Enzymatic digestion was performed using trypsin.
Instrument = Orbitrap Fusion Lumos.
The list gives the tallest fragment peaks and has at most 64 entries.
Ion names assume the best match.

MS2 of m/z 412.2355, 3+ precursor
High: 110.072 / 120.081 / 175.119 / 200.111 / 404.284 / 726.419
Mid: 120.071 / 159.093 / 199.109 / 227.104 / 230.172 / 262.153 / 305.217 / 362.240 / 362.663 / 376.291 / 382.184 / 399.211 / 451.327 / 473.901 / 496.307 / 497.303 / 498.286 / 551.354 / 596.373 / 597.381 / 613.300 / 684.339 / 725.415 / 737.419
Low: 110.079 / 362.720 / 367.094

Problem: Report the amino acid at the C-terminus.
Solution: Arginine (R)

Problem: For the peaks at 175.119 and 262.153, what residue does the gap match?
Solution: Spacing 87.034 -> serine (S), residue mass 87.032.

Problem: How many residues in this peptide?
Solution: A total of 8 residues.

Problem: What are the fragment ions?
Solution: immonium H 110.072, b1 404.284, immonium F 120.081, y1 175.119, y3++ 200.111, y2 262.153, y3 399.211, b2 551.354, y4 498.286, tag ion 305.217, b4 737.419, a1 376.291, y5 613.300, y3-NH3 382.184, y6 684.339

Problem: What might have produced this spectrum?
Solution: [TMTpro]-VFADVHSR [99%]